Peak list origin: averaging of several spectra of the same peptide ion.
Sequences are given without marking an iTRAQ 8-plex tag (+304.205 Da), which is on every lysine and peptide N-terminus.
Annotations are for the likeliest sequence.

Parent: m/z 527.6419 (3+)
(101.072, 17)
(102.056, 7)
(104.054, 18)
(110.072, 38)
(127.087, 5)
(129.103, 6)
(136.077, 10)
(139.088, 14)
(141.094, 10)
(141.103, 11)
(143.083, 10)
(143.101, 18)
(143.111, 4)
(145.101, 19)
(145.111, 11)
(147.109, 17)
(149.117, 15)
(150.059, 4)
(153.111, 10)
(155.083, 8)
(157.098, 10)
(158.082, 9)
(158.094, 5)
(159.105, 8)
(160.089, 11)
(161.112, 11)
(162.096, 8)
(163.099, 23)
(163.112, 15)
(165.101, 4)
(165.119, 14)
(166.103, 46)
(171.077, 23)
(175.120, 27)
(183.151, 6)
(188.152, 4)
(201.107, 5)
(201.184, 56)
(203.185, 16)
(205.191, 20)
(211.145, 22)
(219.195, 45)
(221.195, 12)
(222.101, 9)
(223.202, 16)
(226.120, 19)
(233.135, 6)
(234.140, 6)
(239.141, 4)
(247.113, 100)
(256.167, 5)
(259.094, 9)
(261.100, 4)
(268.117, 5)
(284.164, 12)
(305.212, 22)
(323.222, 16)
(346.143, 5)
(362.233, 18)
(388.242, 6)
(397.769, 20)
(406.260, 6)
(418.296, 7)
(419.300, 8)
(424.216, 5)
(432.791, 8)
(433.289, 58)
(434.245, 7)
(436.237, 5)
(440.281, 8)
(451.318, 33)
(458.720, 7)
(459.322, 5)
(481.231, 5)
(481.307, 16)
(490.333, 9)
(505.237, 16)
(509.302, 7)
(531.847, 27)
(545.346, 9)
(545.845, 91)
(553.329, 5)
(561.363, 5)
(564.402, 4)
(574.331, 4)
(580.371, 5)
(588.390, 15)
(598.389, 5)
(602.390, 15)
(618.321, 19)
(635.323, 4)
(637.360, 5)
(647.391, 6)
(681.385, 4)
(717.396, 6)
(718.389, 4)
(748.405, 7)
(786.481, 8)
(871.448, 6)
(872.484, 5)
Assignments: 150.059 (y1 +M) | 247.113 (y2 +P) | 362.233 (b1 +G) | 397.769 (b2²⁺ +K) | 433.289 (b3²⁺ +A) | 545.845 (b5²⁺ +PQ) | 602.390 (b6²⁺ +I) | 101.072 (Imm-Q) | 104.054 (Imm-M) | 305.212 (intact tag)
Proposed peptides: {"GKAPQIMPM": 0.99}
Modifications: only the fixed ones
Elemental formula: C56[13C]14H121N17[15N]2O17S2
Backbone bonds with an ion: 7 of 8
Order not shown by the fragments: P4-Q5

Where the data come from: The material is from Escherichia coli. Fragmentation was done with HCD.